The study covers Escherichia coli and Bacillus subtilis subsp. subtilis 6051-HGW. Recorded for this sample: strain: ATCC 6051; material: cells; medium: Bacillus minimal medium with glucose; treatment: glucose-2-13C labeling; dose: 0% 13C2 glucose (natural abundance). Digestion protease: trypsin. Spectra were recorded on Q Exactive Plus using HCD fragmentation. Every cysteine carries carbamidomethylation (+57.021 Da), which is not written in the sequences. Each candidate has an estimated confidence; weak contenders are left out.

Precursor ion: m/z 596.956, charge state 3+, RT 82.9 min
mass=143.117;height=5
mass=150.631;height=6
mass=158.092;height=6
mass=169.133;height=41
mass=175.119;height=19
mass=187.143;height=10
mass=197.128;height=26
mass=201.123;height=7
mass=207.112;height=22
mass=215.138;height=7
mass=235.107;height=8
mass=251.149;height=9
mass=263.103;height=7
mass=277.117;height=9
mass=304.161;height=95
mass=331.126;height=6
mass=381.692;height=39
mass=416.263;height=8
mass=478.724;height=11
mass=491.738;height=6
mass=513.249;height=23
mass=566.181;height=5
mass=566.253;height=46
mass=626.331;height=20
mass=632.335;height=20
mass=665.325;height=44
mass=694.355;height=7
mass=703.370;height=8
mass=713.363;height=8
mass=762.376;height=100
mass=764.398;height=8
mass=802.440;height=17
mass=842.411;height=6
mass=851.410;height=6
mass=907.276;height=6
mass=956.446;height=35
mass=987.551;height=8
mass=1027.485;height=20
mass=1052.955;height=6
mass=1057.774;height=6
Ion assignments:
158.092  y1-NH3
169.133  internal PV-CO
175.119  y1
197.128  internal PV
201.123  internal LS
235.107  a2
251.149  internal IH
263.103  b2
304.161  y2
331.126  internal SEN
381.692  y6 2+
478.724  b8 2+
513.249  b4
566.253  y4
626.331  b5
665.325  y5
713.363  b6
762.376  y6
842.411  b7
956.446  b8
1027.485  b9
Proposed peptide: FDIHLSENAPVFDER 0.99
Modifications: none
Elemental formula: C80H117N21O26
Calculated mass: 1787.8479 Da
Measured neutral mass: 1787.846 Da